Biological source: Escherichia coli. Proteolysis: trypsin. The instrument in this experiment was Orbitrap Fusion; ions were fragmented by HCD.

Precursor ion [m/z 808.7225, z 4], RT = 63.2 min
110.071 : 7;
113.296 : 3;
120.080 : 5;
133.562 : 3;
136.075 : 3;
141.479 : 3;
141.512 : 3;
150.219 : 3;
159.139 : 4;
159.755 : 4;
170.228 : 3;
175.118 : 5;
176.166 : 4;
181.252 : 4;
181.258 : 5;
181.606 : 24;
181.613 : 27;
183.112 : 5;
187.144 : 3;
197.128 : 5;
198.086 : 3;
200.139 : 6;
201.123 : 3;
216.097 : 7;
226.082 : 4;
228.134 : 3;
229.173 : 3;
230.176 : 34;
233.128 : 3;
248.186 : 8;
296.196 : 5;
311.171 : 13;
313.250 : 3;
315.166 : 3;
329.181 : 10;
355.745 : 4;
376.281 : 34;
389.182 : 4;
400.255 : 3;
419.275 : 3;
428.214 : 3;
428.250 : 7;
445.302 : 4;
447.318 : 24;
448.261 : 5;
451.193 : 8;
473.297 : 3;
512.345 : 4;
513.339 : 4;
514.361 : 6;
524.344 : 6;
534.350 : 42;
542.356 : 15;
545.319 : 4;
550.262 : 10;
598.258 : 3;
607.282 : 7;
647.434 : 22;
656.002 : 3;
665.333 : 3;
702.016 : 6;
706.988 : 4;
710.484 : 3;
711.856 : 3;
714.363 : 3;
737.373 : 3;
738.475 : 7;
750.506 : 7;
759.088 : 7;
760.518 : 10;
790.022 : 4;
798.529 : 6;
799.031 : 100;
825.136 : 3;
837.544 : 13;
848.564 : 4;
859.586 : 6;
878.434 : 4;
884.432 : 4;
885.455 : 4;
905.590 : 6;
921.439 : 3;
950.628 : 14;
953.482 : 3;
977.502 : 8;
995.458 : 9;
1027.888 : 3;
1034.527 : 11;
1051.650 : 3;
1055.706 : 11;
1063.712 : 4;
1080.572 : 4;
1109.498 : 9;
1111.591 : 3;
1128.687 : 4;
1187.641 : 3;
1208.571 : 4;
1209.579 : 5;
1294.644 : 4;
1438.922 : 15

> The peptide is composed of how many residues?
The peptide has 26 residues.

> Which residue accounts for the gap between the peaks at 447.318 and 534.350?
Measured gap 87.032 versus residue mass 87.032: a match to serine (S).

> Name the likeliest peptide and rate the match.
ISQVPTHDVGPYQNVPSK(+229.16)PVVILSAK(+229.16)
Estimated confidence: very strong, 99%

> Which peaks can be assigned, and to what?
mz,ion
376.281,y1
447.318,y2
534.350,y3
647.434,y4
760.518,y5
859.586,y6
1055.706,y8
706.988,y9^2
750.506,y10^2
799.031,y11^2
848.564,y12^2
905.590,y13^2
201.123,b2
329.181,b3
428.250,b4
878.434,b8
977.502,b9
1034.527,b10
1294.644,b12
711.856,b13^2
790.022,y11-H2O^2
183.112,b2-H2O
311.171,b3-H2O
1080.572,b18-NH3^2
400.255,a4
197.128,int(VP)
198.086,int(SQ-H2O)
200.139,int(QV-CO)
216.097,int(SQ)
228.134,int(QV)
296.196,int(PVV)
315.166,int(SQV)
389.182,int(PYQ)
445.302,int(SK(+229.16))
451.193,int(PTHD)
524.344,int(PSK(+229.16)-H2O)
542.356,int(PSK(+229.16))
550.262,int(PTHDV)
607.282,int(PTHDVG)
738.475,int(PSK(+229.16)PV)
837.544,int(PSK(+229.16)PVV)
110.071,H immonium
136.075,Y immonium

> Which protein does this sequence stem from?
Peptidyl-prolyl cis-trans isomerase A (ppiA, P0AFL5), residues 162 to 187.

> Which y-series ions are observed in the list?
y1, y2, y3, y4, y5, y6, y8, y9, y10, y11, y12 and y13.

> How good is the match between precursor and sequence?
A theoretical m/z of 808.7181 puts the error at +5.4 ppm.

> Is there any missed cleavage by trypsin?
Zero missed sites.